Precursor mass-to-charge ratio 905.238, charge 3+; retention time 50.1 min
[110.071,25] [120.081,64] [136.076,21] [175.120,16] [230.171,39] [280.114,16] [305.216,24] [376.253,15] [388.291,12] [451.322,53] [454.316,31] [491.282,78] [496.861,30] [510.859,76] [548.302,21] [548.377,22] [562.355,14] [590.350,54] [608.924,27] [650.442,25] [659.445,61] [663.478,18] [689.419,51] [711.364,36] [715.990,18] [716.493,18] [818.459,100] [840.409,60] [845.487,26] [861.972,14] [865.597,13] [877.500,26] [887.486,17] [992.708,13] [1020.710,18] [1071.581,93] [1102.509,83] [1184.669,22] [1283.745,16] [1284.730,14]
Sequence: (tmtpro)-K(tmtpro)LGIPVTIVLPEGTSVQVVR
ID confidence: 90%
Theoretical neutral mass: 2712.6763 Da
Intensity explained: 34%
Bonds covered: 9 of 19
Organism: Mus musculus
Neutral mass: 2712.692 Da
Order not shown by the fragments: K1-G3, P5-V6, P11-E12, G13-V19
Peak identities:
mz,ion
175.12,y1
305.22,tag ion
454.32,b3²⁺
510.86,b4²⁺
608.92,b6²⁺
650.44,b7-H2O²⁺
659.45,b7²⁺
715.99,b8²⁺
716.49,b8²⁺ M+1
845.49,y8
1020.71,b4
1071.58,y10
1184.67,y11
1283.75,y12

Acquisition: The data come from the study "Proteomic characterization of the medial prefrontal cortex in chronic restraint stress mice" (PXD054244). The origin of the sample is Mus musculus. Conditions of this sample: material: medial prefrontal cortex. The digesting enzyme was trypsin. Spectra from Orbitrap Fusion Lumos.